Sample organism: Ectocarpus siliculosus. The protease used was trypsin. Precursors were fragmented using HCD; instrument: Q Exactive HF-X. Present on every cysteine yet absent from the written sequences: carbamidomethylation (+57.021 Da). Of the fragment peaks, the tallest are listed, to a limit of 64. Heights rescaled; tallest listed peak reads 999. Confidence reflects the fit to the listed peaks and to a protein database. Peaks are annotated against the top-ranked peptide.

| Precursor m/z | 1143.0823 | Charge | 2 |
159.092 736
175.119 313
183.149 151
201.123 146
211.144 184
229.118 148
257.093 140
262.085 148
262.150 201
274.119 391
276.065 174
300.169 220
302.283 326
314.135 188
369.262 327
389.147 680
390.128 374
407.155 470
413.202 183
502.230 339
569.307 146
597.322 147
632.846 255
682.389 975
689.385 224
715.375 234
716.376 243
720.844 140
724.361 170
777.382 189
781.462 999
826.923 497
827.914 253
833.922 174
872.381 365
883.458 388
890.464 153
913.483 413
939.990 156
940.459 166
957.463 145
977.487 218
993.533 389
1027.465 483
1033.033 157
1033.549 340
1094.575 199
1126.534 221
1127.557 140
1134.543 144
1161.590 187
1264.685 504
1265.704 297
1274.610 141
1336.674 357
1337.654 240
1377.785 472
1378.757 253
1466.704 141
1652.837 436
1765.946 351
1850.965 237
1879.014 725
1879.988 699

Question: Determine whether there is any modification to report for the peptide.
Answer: No, nothing to report.

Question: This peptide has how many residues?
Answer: Residue count: 20.

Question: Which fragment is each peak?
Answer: 159.092 Imm-W; 201.123 int DL-CO; 229.118 int DL; 274.119 int LC; 276.065 int CD; 300.169 int LW; 314.135 int PTD; 369.262 b3; 389.147 y3-H2O; 407.155 y3; 413.202 int PTDV; 502.230 y4-H2O; 597.322 int PDTGLL; 632.846 b12²⁺; 682.389 b6; 689.385 b13²⁺; 781.462 b7; 826.923 b15²⁺; 883.458 b16²⁺; 939.990 b17²⁺; 993.533 b9; 1033.033 b18²⁺; 1094.575 b10; 1134.543 y9; 1264.685 b12; 1274.610 y11-H2O; 1377.785 b13; 1652.837 b15; 1765.946 b16; 1879.014 b17

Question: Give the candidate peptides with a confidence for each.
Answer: VLRPTDVPDTGLLCDLLWSD, probability 0.99

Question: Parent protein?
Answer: Serine/threonine-protein phosphatase (Esi_0058_0061, D7G4T1), residues 191 to 210.